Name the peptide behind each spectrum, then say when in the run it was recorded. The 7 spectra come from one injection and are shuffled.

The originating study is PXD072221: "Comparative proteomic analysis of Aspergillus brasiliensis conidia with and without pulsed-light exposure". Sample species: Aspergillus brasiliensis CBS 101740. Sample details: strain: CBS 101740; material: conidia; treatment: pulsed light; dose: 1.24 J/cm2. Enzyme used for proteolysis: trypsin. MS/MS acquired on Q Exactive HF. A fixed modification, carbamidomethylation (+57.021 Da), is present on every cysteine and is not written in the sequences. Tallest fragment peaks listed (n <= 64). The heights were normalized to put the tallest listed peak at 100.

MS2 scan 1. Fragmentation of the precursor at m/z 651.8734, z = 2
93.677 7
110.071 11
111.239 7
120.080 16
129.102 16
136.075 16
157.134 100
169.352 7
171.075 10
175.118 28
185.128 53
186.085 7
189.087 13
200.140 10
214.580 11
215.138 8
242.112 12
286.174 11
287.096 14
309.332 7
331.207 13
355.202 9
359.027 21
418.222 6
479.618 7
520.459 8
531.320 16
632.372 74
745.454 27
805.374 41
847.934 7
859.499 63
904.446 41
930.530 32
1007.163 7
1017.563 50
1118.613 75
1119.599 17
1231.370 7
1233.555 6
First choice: AITSANITSLGVR
Certainty: very high
What each peak is: 175.118 = y(1) | 331.207 = y(3) | 531.320 = y(5) | 632.372 = y(6) | 745.454 = y(7) | 859.499 = y(8) | 930.530 = y(9) | 1017.563 = y(10) | 1118.613 = y(11) | 185.128 = b(2) | 286.174 = b(3) | 355.202 = b(4)-H2O | 157.134 = a(2) | 171.075 = int(TS-H2O) | 186.085 = int(AN) | 189.087 = int(TS) | 215.138 = int(IT)
Elution time: 48.8 minutes

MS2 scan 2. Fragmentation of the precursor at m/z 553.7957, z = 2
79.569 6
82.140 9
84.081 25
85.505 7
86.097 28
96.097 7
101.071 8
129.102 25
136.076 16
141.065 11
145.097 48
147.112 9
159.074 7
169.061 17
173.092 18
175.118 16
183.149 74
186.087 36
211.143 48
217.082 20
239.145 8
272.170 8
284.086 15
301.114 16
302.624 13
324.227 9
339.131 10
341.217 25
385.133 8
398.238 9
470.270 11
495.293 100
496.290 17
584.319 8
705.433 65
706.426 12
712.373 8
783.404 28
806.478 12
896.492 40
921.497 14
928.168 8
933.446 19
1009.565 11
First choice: ANDTPLPGPPK
Certainty: very high
What each peak is: 147.112 = y(1) | 341.217 = y(3) | 398.238 = y(4) | 495.293 = y(5) | 705.433 = y(7) | 806.478 = y(8) | 921.497 = y(9) | 186.087 = b(2) | 301.114 = b(3) | 129.102 = y(1)-H2O | 169.061 = b(2)-NH3 | 284.086 = b(3)-NH3 | 385.133 = b(4)-NH3 | 84.081 = immonium K-NH3 | 86.097 = immonium L/I
Elution time: 27.1 minutes

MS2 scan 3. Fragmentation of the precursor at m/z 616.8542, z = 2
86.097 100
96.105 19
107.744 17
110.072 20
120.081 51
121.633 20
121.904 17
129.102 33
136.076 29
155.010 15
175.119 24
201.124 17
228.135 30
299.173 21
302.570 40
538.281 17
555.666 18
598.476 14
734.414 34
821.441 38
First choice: INALSPFTLTR
Certainty: very high
What each peak is: 175.119 = y(1) | 734.414 = y(6) | 821.441 = y(7) | 228.135 = b(2) | 299.173 = b(3) | 201.124 = int(LS) | 86.097 = immonium L/I | 120.081 = immonium F
Elution time: 64.8 minutes

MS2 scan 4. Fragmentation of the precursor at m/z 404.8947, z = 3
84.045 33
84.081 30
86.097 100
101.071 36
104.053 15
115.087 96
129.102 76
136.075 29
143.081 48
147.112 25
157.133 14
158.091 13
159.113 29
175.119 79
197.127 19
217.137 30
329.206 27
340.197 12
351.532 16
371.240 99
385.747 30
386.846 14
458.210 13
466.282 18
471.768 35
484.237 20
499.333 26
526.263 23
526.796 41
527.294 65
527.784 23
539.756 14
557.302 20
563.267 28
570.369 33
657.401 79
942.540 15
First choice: AAQGDLSAKPVR
Certainty: very high
What each peak is: 175.119 = y(1) | 371.240 = y(3) | 499.333 = y(4) | 570.369 = y(5) | 657.401 = y(6) | 329.206 = y(6)++ | 385.747 = y(7)++ | 942.540 = y(9) | 471.768 = y(9)++ | 143.081 = b(2) | 158.091 = y(1)-NH3 | 526.796 = y(10)-H2O++ | 527.294 = y(10)-NH3++ | 115.087 = a(2) | 197.127 = int(PV) | 84.045 = immonium Q-NH3 | 84.081 = immonium K-NH3 | 86.097 = immonium L/I | 101.071 = immonium Q
Elution time: 8.4 minutes

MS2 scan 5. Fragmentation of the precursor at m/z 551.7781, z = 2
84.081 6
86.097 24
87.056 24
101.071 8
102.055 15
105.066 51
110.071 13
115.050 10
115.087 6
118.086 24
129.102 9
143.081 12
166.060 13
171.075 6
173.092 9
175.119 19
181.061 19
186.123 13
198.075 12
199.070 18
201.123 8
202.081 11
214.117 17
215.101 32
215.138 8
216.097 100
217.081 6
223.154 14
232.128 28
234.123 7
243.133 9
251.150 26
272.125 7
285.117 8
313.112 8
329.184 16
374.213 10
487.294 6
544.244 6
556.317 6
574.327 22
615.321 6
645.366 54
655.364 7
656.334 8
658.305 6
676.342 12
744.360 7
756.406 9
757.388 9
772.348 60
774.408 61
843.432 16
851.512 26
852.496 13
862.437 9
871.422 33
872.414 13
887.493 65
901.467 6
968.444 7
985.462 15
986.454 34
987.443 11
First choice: GGSEGRVEVNV
Certainty: very high
What each peak is: 118.086 = y(1) | 232.128 = y(2) | 901.467 = y(8) | 115.050 = b(2) | 202.081 = b(3) | 544.244 = b(6) | 772.348 = b(8) | 871.422 = b(9) | 985.462 = b(10) | 214.117 = y(2)-H2O | 215.101 = y(2)-NH3 | 313.112 = b(4)-H2O | 968.444 = b(10)-NH3 | 87.056 = a(2) | 744.360 = a(8) | 843.432 = a(9) | 102.055 = immonium E
Likely co-fragmented peptide: SQLEASIQAR (2+), giving 175.119 = y(1) | 216.097 = b(2) | 374.213 = y(3) | 487.294 = y(4) | 574.327 = y(5) | 645.366 = y(6) | 774.408 = y(7) | 887.493 = y(8)
Elution time: 24.8 minutes

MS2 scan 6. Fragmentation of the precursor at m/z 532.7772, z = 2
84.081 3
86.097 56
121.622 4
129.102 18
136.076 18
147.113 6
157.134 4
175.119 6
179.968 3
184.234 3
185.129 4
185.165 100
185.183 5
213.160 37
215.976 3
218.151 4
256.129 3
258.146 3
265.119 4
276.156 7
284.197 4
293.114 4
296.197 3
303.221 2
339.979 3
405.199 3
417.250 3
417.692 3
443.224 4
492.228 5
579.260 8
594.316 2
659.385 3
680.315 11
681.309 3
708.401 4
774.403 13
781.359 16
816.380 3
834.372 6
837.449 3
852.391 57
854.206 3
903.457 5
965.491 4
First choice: VIATTSSEEK
Certainty: very high
What each peak is: 147.113 = y(1) | 276.156 = y(2) | 405.199 = y(3) | 492.228 = y(4) | 579.260 = y(5) | 680.315 = y(6) | 781.359 = y(7) | 852.391 = y(8) | 965.491 = y(9) | 213.160 = b(2) | 284.197 = b(3) | 129.102 = y(1)-H2O | 258.146 = y(2)-H2O | 417.692 = y(8)-H2O++ | 185.165 = a(2) | 157.134 = int(IA-CO) | 185.129 = int(IA) | 84.081 = immonium K-NH3 | 86.097 = immonium L/I
Elution time: 7.0 minutes

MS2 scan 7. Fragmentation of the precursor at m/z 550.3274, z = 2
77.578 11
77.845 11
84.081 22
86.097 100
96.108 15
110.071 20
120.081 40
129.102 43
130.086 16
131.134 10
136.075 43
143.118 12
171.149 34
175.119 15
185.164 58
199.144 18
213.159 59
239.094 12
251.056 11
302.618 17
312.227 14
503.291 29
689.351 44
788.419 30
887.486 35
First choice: LVVVADLGGTR
Certainty: very high
What each peak is: 175.119 = y(1) | 503.291 = y(5) | 689.351 = y(7) | 788.419 = y(8) | 887.486 = y(9) | 213.159 = b(2) | 312.227 = b(3) | 185.164 = a(2) | 171.149 = int(VV-CO) | 199.144 = int(VV) | 86.097 = immonium L/I
Elution time: 47.8 minutes